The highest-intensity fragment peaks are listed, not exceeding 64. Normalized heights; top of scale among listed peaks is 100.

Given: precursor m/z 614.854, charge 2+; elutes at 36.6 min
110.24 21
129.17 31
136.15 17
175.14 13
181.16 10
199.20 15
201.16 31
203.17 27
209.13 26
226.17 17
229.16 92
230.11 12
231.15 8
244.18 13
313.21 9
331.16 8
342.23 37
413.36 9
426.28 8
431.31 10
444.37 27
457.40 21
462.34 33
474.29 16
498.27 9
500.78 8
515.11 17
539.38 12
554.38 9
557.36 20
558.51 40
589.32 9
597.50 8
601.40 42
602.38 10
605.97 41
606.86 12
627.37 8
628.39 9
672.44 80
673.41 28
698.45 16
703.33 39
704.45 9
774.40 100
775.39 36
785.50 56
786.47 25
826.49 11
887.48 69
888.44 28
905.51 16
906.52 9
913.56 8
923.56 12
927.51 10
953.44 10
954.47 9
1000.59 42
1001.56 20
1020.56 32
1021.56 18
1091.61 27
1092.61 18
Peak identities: 175.14 y1, 201.16 b2, 229.16 y2-NH3, 413.36 y4-H2O, 426.28 b4-H2O, 431.31 y4, 444.37 b4, 515.11 y10++, 539.38 b5-H2O, 557.36 b5, 558.51 y11++, 601.40 y6, 602.38 y6 isotope, 605.97 precursor-H2O++, 628.39 b6, 672.44 y7, 673.41 y7 isotope, 785.50 y8, 786.47 y8 isotope, 913.56 y9
Match: ISDKLAGINAAR (99%)
Modifications: none; Molecular formula: C52H93N17O17; Matched intensity: 39%; Bonds covered: 8 of 11; Stretches of unproven order: G7-I8, N9-A11

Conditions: Digestion of the proteins employed trypsin. The fragmentation method was HCD, and the measurements were made on Orbitrap Fusion. Fragment tolerance: 0.5 m/z.